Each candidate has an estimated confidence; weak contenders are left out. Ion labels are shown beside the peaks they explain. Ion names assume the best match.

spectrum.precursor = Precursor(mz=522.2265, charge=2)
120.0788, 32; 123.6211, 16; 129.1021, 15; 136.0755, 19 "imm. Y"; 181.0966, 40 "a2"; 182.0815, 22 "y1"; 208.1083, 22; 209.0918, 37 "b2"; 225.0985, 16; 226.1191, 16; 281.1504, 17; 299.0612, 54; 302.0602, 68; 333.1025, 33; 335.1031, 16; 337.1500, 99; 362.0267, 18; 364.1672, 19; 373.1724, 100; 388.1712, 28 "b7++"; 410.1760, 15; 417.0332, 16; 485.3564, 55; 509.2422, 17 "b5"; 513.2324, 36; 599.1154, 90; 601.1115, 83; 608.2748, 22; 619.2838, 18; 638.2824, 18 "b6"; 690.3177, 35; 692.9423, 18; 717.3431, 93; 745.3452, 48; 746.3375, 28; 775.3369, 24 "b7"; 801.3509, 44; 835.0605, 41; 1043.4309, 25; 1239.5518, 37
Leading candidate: [-17.0265]-QPDKGEHSY - moderate

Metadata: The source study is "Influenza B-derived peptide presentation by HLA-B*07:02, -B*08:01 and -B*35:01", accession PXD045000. Source organism: Homo sapiens. Cryomilled cell lysis, HLA-I immunoaffinity purification with W6/32, acid elution, RP-HPLC fractionation pooled into 9 pools, iRT peptides spiked; DDA LC-MS/MS on Q Exactive Plus. Sample details: strain: C1R.B*35:01; material: B-lymphoblastoid cells; genotype: transfected with HLA-B*35:01; treatment: uninfected; extract: HLA class I peptides immunopurified with W6/32 antibody; fraction: pool 5. Measurement was carried out with no protease digestion.